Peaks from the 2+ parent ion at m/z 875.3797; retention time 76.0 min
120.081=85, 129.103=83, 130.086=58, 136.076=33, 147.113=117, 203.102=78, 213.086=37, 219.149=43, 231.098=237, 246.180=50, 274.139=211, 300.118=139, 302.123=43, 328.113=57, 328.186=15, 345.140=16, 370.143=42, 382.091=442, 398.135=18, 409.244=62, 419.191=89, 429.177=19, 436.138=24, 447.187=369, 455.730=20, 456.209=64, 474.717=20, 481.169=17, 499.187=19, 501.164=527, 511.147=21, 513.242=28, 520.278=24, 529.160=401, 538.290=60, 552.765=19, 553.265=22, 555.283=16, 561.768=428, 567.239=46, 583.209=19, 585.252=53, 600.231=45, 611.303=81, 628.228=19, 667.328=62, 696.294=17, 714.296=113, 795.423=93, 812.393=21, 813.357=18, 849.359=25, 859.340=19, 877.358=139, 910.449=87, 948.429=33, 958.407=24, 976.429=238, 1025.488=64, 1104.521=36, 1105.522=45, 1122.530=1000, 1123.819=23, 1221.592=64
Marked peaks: 1122.530 y9; 501.164 a4; 382.091 b3; 561.768 y9++; 529.160 b4; 231.098 b2; 147.113 y1; 714.296 internal PDDKEE; 795.423 y6; 910.449 y7; 120.081 immonium F; 129.103 y1-H2O; 611.303 y10++; 203.102 a2; 1221.592 y10; 456.209 internal PDDK; 409.244 y3; 667.328 y5; 538.290 y4; 130.086 y1-NH3; 328.113 internal PDD; 585.252 internal PDDKE; 246.180 y2; 600.231 a5; 1105.522 y9-H2O 13C; 213.086 b2-H2O; 1104.521 y9-H2O; 136.076 immonium Y; 513.242 y8++; 520.278 y4-H2O; 553.265 y9-H2O++ 13C; 511.147 b4-H2O; 455.730 y7++; 628.228 b5; 552.765 y9-H2O++; 398.135 internal C(+47.98)FV
Proposed sequence: TEC(+47.98)FVPDDKEEYVK, probability 90%
PTMs: trioxidation on C3; Chemical formula: C75H112N16O30S; Precursor error: -0.1 ppm; Share of listed intensity explained: 73%; Protein match: Myosin-6 (Myh6, Q02566); Organism: Mus musculus; Order taken from the database: T1-E2

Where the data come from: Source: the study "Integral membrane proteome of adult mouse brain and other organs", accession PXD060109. The biological source of the sample is Mus musculus. Recorded for this sample: genotype: wild type; material: heart; extract: integral membrane fraction (carbonate-extracted); time: adult. The peptides result from digestion with trypsin.